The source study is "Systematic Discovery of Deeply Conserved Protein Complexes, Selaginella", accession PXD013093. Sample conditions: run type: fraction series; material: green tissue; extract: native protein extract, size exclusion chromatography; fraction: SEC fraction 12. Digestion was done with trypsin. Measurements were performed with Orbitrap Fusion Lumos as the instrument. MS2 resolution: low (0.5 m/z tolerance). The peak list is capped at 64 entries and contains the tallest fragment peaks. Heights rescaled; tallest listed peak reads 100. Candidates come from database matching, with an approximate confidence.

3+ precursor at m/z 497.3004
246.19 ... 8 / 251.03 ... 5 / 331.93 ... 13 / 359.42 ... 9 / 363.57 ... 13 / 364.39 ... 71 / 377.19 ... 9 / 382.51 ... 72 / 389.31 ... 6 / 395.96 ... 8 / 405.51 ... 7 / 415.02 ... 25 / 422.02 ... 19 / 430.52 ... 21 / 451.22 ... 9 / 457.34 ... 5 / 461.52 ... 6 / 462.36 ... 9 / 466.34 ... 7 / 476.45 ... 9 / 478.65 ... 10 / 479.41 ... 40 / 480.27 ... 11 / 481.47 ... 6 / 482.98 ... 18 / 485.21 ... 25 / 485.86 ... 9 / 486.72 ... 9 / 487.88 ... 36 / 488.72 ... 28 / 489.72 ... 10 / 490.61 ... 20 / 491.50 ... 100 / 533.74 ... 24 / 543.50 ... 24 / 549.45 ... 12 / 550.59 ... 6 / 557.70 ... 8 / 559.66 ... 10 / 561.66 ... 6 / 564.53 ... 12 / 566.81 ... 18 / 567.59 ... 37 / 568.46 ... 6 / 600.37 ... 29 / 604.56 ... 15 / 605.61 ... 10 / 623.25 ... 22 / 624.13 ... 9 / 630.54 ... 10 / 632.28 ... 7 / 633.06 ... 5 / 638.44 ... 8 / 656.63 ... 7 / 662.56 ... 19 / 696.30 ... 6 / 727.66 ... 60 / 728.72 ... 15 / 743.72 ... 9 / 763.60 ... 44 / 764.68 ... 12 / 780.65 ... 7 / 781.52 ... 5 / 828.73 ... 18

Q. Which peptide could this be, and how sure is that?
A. HAVQLLTPASIIAR
How sure: confident, 99%

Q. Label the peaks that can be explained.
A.
ion	m/z
y(2)	246.19
b(6) 2+	331.93
y(3)	359.42
y(7) 2+	364.39
b(7) 2+	382.51
y(8) 2+	415.02
b(9) 2+	466.34
p-H2O 3+	491.50
b(5)	549.45
b(5) isotope	550.59
y(5)	559.66
b(11) 2+	566.81
b(12) 2+	623.25
y(6)	630.54
b(6)	662.56
y(7)	727.66
y(7) isotope	728.72
b(7)	763.60
b(7) isotope	764.68
y(8)	828.73

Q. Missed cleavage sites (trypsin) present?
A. Zero missed sites.

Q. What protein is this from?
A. RuvB-like helicase (SELMODRAFT_231785, D8R4G5), residues 404 to 417.

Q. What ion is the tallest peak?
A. The identity of the m/z 491.50 peak is p-H2O 3+: the whole peptide after loss of water.